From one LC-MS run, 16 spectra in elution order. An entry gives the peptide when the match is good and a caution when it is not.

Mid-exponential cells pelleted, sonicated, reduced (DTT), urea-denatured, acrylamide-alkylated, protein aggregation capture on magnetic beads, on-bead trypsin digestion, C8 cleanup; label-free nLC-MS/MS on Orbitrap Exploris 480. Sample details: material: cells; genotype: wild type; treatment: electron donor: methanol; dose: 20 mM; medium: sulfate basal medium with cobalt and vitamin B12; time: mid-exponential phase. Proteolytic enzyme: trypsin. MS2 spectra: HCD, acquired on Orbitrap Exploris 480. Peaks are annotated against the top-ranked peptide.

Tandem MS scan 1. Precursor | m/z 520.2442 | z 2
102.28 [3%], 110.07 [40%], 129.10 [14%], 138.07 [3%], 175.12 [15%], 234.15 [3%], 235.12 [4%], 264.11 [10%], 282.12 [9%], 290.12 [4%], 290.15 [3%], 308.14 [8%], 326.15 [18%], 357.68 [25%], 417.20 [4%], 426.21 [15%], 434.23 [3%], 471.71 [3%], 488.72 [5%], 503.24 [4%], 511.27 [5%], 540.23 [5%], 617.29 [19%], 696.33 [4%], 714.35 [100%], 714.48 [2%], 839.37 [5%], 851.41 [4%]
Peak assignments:
* 714.35 = y6
* 110.07 = imm H
* 357.68 = y6^2+
* 617.29 = y5
* 326.15 = b3
* 426.21 = y7^2+
* 175.12 = y1
* 308.14 = b3-H2O
* 540.23 = PPTED internal
* 851.41 = y7
* 235.12 = HP internal
* 696.33 = y6-H2O
* 417.20 = y7-H2O^2+
Peptide candidates:
- STHPPTEDR (confident, 98%)

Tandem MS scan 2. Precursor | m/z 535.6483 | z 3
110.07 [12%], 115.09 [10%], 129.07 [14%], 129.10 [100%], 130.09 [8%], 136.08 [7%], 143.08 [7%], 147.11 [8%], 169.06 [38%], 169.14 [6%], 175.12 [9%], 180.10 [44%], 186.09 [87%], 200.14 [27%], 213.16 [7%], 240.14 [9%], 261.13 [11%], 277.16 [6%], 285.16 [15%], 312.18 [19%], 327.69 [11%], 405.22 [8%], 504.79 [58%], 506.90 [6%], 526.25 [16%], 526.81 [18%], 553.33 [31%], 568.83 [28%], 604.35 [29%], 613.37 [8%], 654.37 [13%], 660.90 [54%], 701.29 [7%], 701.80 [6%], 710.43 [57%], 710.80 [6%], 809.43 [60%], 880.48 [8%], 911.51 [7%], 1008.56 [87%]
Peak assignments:
* 129.10 = y1-H2O
* 186.09 = b2
* 1008.56 = y9
* 504.79 = y9^2+
* 710.43 = y13^2+
* 660.90 = y12^2+
* 169.06 = b2-NH3
* 553.33 = y4
* 604.35 = y11^2+
* 568.83 = y10^2+
* 200.14 = AK internal
* 526.81 = b11^2+
* 285.16 = b3
* 654.37 = y5
* 110.07 = imm H
* 327.69 = y5^2+
* 147.11 = y1
* 130.09 = y1-NH3
* 911.51 = y8
* 213.16 = VL internal
* 277.16 = y4^2+
Peptide candidates:
- GQVLAKPGSITPH(ox)RK (possible, 55%)
- GQVLAKPGSITP(ox)HRK (unlikely, 20%)
- something else (unlikely, 25%)
Positional isomers that this scan does not fully resolve.

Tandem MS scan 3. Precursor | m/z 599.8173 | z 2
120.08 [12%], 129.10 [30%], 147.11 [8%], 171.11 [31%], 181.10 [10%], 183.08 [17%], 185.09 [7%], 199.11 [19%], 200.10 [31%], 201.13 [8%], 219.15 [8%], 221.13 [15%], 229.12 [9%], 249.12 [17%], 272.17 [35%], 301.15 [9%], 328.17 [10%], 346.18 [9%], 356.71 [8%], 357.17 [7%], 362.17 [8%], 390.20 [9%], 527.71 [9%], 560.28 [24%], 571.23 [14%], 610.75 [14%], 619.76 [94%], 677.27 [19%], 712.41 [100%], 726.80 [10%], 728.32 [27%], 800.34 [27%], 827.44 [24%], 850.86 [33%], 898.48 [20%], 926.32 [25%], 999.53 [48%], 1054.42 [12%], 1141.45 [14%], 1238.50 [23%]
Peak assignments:
* 712.41 = y7
* 999.53 = y10
* 200.10 = b2
* 827.44 = y8
* 898.48 = y9
* 183.08 = b2-NH3
* 301.15 = b3
* 356.71 = y7^2+
Peptide candidates:
- AQTADPAQLAGR (probable, 85%)
- something else (unlikely, 15%)

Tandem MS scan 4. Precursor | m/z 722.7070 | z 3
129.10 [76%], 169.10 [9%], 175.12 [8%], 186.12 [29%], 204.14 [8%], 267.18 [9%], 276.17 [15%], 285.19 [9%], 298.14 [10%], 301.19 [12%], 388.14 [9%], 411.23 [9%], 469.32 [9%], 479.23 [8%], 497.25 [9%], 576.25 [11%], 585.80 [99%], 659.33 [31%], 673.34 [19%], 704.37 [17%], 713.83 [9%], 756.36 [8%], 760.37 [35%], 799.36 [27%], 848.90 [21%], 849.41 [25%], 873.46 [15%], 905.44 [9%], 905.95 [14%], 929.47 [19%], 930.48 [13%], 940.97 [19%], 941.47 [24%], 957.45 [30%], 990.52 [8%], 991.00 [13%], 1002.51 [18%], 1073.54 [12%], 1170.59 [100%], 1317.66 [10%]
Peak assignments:
* 129.10 = y1-H2O
* 186.12 = b2
* 799.36 = y17^2+
* 849.41 = b19-H2O^2+
* 941.47 = y20^2+ 13C
* 848.90 = y18^2+
* 940.97 = y20^2+
* 929.47 = y9
* 905.95 = y19^2+ 13C
* 169.10 = b2-NH3
* 285.19 = b3
* 267.18 = b3-H2O
* 469.32 = b5
* 905.44 = y19^2+
* 204.14 = y2
Peptide candidates:
- GKVALVSGGGSGHEPMHGGFVGK picked at isotope +1 (probable, 90%)

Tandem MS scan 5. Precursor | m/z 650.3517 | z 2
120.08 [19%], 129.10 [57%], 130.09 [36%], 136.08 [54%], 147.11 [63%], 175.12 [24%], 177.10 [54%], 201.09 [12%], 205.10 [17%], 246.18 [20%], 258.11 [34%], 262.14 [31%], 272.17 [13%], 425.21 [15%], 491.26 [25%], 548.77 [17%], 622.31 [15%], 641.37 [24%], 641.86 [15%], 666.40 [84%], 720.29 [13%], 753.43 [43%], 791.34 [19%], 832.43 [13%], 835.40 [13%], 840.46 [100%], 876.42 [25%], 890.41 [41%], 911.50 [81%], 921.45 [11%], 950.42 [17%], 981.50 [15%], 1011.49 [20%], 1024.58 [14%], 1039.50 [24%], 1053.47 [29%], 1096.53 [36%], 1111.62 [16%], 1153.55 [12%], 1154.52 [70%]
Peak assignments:
* 840.46 = y8
* 666.40 = y6
* 911.50 = y9
* 753.43 = y7
* 258.11 = b3-H2O
* 175.12 = y1
* 1111.62 = y11
* 1024.58 = y10
* 272.17 = y2
Peptide candidates:
- TSSLASSPSPLPR (confident, 99%)

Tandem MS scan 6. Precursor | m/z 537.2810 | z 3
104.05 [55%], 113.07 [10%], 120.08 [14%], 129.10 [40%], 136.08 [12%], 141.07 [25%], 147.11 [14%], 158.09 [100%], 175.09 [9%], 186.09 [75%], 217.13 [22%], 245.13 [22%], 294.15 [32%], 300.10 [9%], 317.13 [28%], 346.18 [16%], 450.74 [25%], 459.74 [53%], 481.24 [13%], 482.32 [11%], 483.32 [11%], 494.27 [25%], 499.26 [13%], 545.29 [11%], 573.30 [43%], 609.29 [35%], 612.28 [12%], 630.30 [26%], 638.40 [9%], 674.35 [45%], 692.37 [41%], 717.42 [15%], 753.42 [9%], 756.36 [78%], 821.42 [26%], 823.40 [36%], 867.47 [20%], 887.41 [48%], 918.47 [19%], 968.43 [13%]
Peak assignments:
* 104.05 = imm M
* 129.10 = y1-H2O
* 294.15 = b3-NH3
* 630.30 = b6
* 867.47 = y7
* 147.11 = y1
* 499.26 = b5
* 481.24 = b5-H2O
* 136.08 = imm Y
* 612.28 = b6-H2O
* 638.40 = y5
* 753.42 = y6
Peptide candidates:
- QLS(-h2o)STMLNDYTVKK (unlikely, 25%)
- QLSST(-h2o)MLNDYTVKK (unlikely, 10%)
- QLSS(-h2o)TMLNDYTVKK (unlikely, 5%)
- something else (possible, 60%)
Positional isomers that this scan does not fully resolve.

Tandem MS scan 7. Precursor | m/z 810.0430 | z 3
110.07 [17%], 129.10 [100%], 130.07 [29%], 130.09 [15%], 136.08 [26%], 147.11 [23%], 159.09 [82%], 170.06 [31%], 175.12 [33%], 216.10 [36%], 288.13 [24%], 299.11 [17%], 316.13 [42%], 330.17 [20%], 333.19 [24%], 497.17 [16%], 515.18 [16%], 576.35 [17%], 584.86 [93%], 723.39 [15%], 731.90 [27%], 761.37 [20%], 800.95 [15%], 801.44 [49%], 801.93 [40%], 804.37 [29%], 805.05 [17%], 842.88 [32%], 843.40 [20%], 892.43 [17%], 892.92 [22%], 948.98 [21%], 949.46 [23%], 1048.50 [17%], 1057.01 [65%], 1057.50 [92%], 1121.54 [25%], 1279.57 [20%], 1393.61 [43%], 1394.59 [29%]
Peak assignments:
* 129.10 = y1-H2O
* 159.09 = imm W
* 1057.01 = y19^2+
* 1393.61 = y13
* 316.13 = b2
* 842.88 = y15^2+
* 804.37 = p-NH3^3+
* 136.08 = imm Y
* 1121.54 = y20^2+
* 333.19 = y2
* 288.13 = a2
* 147.11 = y1
* 948.98 = y17^2+
* 761.37 = y14^2+
* 330.17 = SEL internal
* 1048.50 = y19-NH3^2+
* 892.43 = y16^2+
* 723.39 = y5
* 130.09 = y1-NH3
Peptide candidates:
- WESELVYKGAGD(-h2o)DSADDKFWK (unlikely, 10%)
- WESELVYKGAGDD(-h2o)SADDKFWK (unlikely, 10%)
- WESELVYKGAGDDSAD(-h2o)DKFWK (unlikely, 10%)
- WESELVYKGAGDDS(-h2o)ADDKFWK (unlikely, 10%)
- something else (possible, 60%)
Positional isomers that this scan does not fully resolve.

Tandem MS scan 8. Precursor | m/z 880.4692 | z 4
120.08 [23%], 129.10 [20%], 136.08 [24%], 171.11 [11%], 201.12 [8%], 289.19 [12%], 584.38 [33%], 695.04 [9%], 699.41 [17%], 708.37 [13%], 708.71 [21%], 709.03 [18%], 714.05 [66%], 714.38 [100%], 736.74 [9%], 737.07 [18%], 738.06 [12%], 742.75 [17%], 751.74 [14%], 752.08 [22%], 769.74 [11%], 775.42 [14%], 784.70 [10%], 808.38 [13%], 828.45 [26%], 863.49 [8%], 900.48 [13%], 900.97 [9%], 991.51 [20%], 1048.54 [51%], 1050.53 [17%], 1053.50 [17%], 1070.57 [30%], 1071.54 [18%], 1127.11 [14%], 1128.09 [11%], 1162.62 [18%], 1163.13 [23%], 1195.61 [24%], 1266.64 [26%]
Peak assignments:
* 714.38 = b20^3+ 13C
* 714.05 = b20^3+
* 1048.54 = y10
* 584.38 = y6
* 1070.57 = b20^2+
* 1266.64 = y12
* 828.45 = y8
* 1195.61 = y11
* 136.08 = imm Y
* 120.08 = imm F
* 752.08 = b21^3+ 13C
* 129.10 = y1-H2O
* 991.51 = y9
* 1162.62 = b22^2+
* 699.41 = y7
* 1127.11 = b21^2+
* 751.74 = b21^3+
* 775.42 = b22^3+
* 900.48 = y25^3+
* 289.19 = y3
* 171.11 = AV internal
* 695.04 = b19^3+
* 863.49 = b16^2+
* 201.12 = y2-NH3
Peptide candidates:
- LAVKN(deam)GVHDALKDHLIENNGIAFGYEDPVVAAK (likely, 65%)
- something else (unlikely, 35%)

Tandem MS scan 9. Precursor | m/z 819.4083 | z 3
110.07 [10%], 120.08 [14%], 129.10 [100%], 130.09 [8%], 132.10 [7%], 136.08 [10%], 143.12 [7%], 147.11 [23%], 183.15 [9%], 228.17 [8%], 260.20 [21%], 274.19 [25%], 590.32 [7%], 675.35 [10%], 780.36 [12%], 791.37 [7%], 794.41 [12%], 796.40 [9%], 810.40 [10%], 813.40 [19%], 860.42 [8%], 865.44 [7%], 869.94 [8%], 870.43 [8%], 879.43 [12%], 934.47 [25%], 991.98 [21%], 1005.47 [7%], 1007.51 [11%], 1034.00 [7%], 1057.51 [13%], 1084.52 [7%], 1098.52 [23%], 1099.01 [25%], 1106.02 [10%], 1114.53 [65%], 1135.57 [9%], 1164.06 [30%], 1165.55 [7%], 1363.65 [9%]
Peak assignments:
* 129.10 = y1-H2O
* 1114.53 = y20^2+
* 1164.06 = y21^2+
* 934.47 = y17^2+
* 1098.52 = b20^2+
* 147.11 = y1
* 260.20 = y2
* 991.98 = y18^2+
* 813.40 = p-NH3^3+
* 120.08 = imm F
* 1057.51 = y19^2+
* 794.41 = y8
* 675.35 = y13^2+
* 1106.02 = y20-NH3^2+
* 796.40 = y15^2+
* 869.94 = y16^2+
* 130.09 = y1-NH3
* 228.17 = b2
* 865.44 = y9
* 590.32 = y6
* 1005.47 = b18^2+
* 1034.00 = b19^2+
Peptide candidates:
- KVNMDEFLERDVNAGFSGGEIK picked at isotope +1 (confident, 99%)

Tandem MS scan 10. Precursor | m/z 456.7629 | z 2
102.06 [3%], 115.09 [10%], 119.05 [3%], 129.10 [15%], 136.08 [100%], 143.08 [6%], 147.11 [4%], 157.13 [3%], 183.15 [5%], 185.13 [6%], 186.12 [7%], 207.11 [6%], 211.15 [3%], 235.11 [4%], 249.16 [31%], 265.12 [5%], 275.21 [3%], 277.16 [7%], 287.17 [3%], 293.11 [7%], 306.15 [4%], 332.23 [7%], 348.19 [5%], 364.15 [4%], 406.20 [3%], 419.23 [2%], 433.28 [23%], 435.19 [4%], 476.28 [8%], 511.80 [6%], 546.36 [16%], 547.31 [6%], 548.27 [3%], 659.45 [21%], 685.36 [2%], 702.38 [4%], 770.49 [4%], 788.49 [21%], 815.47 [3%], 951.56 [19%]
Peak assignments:
* 129.10 = y1-H2O
* 186.12 = y2-H2O
* 183.15 = a2
* 147.11 = y1
* 702.38 = y6
* 102.06 = imm E
* 815.47 = y7
* 211.15 = b2
* 685.36 = y6-NH3
Peptide candidates:
- PLQEQLGK (likely, 65%)
- something else (unlikely, 35%)

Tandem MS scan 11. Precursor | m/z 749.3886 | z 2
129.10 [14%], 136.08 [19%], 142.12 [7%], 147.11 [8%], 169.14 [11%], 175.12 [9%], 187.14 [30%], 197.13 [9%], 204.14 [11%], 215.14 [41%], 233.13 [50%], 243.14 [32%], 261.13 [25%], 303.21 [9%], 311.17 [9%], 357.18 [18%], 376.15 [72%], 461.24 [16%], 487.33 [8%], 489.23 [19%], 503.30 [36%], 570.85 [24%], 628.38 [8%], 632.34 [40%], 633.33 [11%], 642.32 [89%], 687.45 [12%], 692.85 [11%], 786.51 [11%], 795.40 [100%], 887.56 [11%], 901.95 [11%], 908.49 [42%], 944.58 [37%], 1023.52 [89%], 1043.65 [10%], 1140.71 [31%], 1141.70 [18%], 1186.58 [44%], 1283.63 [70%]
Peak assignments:
* 795.40 = y7
* 642.32 = y11^2+
* 1023.52 = y9
* 376.15 = PYD internal
* 1283.63 = y11
* 233.13 = PY-CO internal
* 1186.58 = y10
* 908.49 = y8
* 215.14 = b2
* 632.34 = y6
* 503.30 = y5
* 187.14 = a2
* 261.13 = PY internal
* 136.08 = imm Y
* 489.23 = PYDI internal
* 692.85 = y12^2+
* 175.12 = y1
* 197.13 = b2-H2O
Peptide candidates:
- ITPYDIYEGSALR (confident, 99%)

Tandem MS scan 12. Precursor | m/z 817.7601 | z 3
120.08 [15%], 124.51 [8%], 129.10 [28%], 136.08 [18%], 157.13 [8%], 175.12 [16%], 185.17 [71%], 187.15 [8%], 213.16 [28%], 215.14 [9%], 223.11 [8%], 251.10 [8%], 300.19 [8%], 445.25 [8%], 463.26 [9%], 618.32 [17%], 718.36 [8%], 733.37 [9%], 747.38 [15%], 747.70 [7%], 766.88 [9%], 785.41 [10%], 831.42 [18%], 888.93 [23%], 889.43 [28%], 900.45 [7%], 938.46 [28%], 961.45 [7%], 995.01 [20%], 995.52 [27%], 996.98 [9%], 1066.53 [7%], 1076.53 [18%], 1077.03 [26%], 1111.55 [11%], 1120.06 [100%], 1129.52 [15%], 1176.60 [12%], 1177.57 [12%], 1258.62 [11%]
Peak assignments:
* 1120.06 = y19^2+
* 185.17 = a2
* 213.16 = b2
* 889.43 = y15^2+ 13C
* 938.46 = y16^2+
* 995.52 = y17^2+ 13C
* 1077.03 = y18^2+ 13C
* 888.93 = y15^2+
* 995.01 = y17^2+
* 831.42 = y14^2+
* 136.08 = imm Y
* 1076.53 = y18^2+
* 618.32 = y5
* 175.12 = y1
* 1129.52 = y10
* 120.08 = imm F
* 1176.60 = y20^2+
* 1111.55 = y19-NH3^2+
* 766.88 = y13^2+
* 463.26 = b4
* 223.11 = SY-CO internal
* 300.19 = b3
* 251.10 = SY internal
* 445.25 = b4-H2O
* 1066.53 = b9
Peptide candidates:
- VISYLVDEFKKEN(-nh3)GIDLSQDR (likely, 70%)
- something else (unlikely, 30%)

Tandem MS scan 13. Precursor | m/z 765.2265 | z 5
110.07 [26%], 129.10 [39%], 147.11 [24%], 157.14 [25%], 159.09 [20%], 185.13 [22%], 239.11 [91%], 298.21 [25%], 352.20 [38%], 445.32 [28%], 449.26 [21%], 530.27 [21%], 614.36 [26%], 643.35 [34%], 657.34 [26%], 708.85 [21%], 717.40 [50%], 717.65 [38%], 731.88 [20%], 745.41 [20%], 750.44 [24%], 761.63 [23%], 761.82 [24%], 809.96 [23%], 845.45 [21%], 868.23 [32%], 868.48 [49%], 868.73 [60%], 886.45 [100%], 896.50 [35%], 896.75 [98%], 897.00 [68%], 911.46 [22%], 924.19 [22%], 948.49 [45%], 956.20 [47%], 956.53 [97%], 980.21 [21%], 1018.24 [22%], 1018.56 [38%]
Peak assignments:
* 956.53 = y26^3+ 13C
* 239.11 = b2
* 717.40 = y33^5+
* 956.20 = y26^3+
* 129.10 = y1-H2O
* 352.20 = b3
* 445.32 = y4
* 657.34 = b6
* 110.07 = imm H
* 147.11 = y1
* 750.44 = y21^3+
* 449.26 = y8^2+
* 159.09 = imm W
Peptide candidates:
- THLSFALNAPNYKDFGVRPLIGWVAGVHLSDLGKK picked at isotope +1 (possible, 55%)
- something else (possible, 45%)

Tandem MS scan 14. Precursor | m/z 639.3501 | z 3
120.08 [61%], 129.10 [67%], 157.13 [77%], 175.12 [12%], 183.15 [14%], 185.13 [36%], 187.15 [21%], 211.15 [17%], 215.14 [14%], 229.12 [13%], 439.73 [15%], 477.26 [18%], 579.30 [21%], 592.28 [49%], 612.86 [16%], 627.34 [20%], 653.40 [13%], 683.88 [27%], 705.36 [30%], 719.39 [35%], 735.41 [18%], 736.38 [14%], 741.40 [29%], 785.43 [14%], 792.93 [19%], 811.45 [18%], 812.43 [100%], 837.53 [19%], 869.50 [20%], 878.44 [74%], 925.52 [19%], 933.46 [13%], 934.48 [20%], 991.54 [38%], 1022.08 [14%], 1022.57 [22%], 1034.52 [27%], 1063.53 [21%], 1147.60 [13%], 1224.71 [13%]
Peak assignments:
* 812.43 = y7
* 878.44 = b9
* 991.54 = b10
* 741.40 = y6
* 579.30 = b6
* 925.52 = y8
* 439.73 = b9^2+
* 175.12 = y1
Peptide candidates:
- AAAEHVALDLLAN(-nh3)DLLQR (unlikely, 25%)
- AAAEHVALDLLANDLLQ(-nh3)R (unlikely, 10%)
- something else (likely, 65%)
Positional isomers that this scan does not fully resolve.

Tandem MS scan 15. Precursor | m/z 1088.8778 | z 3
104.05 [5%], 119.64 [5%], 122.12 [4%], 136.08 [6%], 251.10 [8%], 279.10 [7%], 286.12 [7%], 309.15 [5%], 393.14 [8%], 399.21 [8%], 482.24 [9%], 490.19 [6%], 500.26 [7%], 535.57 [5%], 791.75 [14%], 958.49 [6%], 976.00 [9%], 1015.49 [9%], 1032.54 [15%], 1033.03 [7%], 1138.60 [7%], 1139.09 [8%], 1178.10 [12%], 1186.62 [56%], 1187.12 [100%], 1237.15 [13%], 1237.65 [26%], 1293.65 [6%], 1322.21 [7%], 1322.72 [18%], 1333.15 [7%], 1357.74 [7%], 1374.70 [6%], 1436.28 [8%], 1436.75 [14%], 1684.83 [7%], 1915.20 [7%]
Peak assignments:
* 1187.12 = y20^2+
* 1237.65 = y21^2+
* 1322.72 = y23^2+
* 1436.75 = y25^2+
* 1178.10 = y20-H2O^2+
* 251.10 = a2
* 393.14 = b3
* 399.21 = PMGL internal
* 1684.83 = y14
* 1357.74 = y11
* 286.12 = PMG internal
* 1138.60 = y19^2+
* 500.26 = PMGLT internal
* 279.10 = b2
* 136.08 = imm Y
* 490.19 = b4
* 104.05 = imm M
Peptide candidates:
- DYNPMGLTPPISFFPN(deam)DHRPNMSVIIYK (unlikely, 35%)
- DYNPMGLTPPISFFPNDHRPNMSVIIYK picked at isotope +1 (unlikely, 15%)
- DYNPMGLTPPISFFPNDHRPN(deam)MSVIIYK (unlikely, 10%)
- something else (possible, 40%)

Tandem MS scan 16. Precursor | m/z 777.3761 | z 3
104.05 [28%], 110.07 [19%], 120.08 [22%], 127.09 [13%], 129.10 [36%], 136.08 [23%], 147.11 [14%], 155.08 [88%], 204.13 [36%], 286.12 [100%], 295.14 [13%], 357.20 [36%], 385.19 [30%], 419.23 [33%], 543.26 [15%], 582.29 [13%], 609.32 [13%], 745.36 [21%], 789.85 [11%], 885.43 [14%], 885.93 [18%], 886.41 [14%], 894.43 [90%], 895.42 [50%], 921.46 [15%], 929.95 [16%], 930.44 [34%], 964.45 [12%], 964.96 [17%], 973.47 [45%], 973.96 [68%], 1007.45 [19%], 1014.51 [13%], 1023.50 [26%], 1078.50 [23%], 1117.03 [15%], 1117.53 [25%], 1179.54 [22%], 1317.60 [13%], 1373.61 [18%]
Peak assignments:
* 286.12 = b3
* 894.43 = y16^2+
* 155.08 = b2
* 973.96 = y18^2+ 13C
* 973.47 = y18^2+
* 357.20 = a4
* 204.13 = y2
* 129.10 = y1-H2O
* 419.23 = y4
* 385.19 = b4
* 104.05 = imm M
* 1117.53 = y21^2+ 13C
* 136.08 = imm Y
* 1078.50 = y9
* 120.08 = imm F
* 1179.54 = y10
* 745.36 = y6
* 1007.45 = y8
* 110.07 = imm H
* 1373.61 = y12
* 885.93 = y16-NH3^2+
* 964.96 = y18-NH3^2+
* 929.95 = y17^2+
* 1117.03 = y21^2+
* 543.26 = b6
* 147.11 = y1
* 885.43 = y16-H2O^2+
* 127.09 = a2
* 1014.51 = b11
* 582.29 = y5
* 964.45 = y18-H2O^2+
Peptide candidates:
- PGMVSAPLGFGHTAFDYYSQGK (confident, 99%)